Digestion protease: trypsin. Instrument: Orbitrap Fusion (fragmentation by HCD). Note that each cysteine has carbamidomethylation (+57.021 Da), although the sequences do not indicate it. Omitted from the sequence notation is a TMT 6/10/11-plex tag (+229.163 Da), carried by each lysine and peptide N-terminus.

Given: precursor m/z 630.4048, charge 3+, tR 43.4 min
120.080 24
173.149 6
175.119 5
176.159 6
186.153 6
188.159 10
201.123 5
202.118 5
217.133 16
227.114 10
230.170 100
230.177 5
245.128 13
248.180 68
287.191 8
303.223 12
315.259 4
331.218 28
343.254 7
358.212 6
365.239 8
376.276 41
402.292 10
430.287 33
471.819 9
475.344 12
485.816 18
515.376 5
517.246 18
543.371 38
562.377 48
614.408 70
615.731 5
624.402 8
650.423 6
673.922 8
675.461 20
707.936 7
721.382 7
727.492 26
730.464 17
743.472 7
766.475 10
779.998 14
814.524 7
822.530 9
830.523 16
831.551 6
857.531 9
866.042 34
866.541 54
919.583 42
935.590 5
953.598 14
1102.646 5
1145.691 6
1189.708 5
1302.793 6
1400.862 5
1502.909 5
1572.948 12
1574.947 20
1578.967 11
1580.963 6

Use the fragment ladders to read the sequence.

Charge 3+ and m/z 630.4048 put the neutral mass of the precursor at 1888.193 Da.

Start at 19.018 (water plus a proton) and follow the y series from the C-terminus:
y1 376.276: +357.258 = K(+229.16)
y2 475.344: +99.068 = V
y3 562.377: +87.033 = S
y4 675.461: +113.084 = L/I
y5 822.530: +147.069 = F
y6 919.583: +97.053 = P
Remainder from the last y ion to MH+: 969.62 = an unread stretch

b ions, from the N-terminus, starting at a proton (1.007):
b1 331.218: +330.211 = T with the terminal +229.16
b2 430.287: +99.069 = V
b3 543.371: +113.084 = L/I
b4 614.408: +71.037 = A
b5 727.492: +113.084 = L/I
b6 814.524: +87.032 = S

From b 814.524, y 919.583 and the neutral mass: 156.10 = R

TVLAISRPFISVK matches; calculated mass 1888.192 Da. The mass differences alone cannot distinguish L from I.

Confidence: almost certain, 99%
Peaks accounted for: 376.276 is y(1)+, 475.344 is y(2)+, 562.377 is y(3)+, 675.461 is y(4)+, 822.530 is y(5)+, 919.583 is y(6)+, 673.922 is y(10)++, 730.464 is y(11)++, 779.998 is y(12)++, 331.218 is b(1)+, 430.287 is b(2)+, 543.371 is b(3)+, 614.408 is b(4)+, 727.492 is b(5)+, 814.524 is b(6)+, 485.816 is b(7)++, 707.936 is b(11)++, 1145.691 is y(8)-NH3+, 953.598 is b(7)-NH3+, 303.223 is a(1)+, 402.292 is a(2)+, 515.376 is a(3)+, 624.402 is precursor-H2O+++, 201.123 is internal IS, 217.133 is internal PF-CO, 245.128 is internal PF, 358.212 is internal PFI, 120.080 is imm(F), 230.170 is whole tag